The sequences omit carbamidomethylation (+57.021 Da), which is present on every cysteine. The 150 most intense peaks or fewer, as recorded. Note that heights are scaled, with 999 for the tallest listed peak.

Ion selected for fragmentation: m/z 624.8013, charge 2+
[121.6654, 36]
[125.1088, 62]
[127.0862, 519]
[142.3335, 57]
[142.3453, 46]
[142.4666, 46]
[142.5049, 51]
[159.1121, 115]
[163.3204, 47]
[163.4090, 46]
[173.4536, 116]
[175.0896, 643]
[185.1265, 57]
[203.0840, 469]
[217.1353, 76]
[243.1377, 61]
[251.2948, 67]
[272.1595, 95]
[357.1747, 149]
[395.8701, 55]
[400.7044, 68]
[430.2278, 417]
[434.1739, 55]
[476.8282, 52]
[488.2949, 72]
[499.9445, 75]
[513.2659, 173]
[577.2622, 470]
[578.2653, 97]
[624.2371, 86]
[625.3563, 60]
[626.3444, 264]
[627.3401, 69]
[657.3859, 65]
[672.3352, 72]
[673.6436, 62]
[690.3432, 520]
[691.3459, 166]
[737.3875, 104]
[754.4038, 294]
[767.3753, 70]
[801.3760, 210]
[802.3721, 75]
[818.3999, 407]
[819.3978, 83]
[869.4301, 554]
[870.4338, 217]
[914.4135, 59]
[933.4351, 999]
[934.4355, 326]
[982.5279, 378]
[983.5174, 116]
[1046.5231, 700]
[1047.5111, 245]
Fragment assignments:
175.0896: a2
185.1265: y1
203.0840: b2
272.1595: y2
357.1747: internal LDQ
400.7044: y7-H2O 2+
430.2278: y4
513.2659: y5-CH4SO
577.2622: y5
578.2653: y5 isotope
626.3444: y6-CH4SO
672.3352: b6
690.3432: y6
691.3459: y6 isotope
754.4038: y7-CH4SO
818.3999: y7
819.3978: y7 isotope
869.4301: y8-CH4SO
870.4338: y8-CH4SO isotope
933.4351: y8
934.4355: y8 isotope
1046.5231: y9
Assignment: AMLDQLM[Oxidation]GTSR[Label:13C(6)15N(4)] - 0.99
Formula: C43[13C]6H87N11[15N]4O18S2; Theoretical neutral mass: 1247.5878 Da; Matched intensity: 69%; Protein: Putative RNA-binding protein Luc7-like 2 (LUC7L2, Q9Y383); Protein positions: 9-19; Precursor neutral mass: 1247.588 Da

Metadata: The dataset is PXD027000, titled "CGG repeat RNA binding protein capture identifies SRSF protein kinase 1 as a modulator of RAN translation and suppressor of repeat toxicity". The sample material stems from Homo sapiens. Protein cleavage by trypsin. Instrument: Orbitrap Fusion; fragmentation: HCD.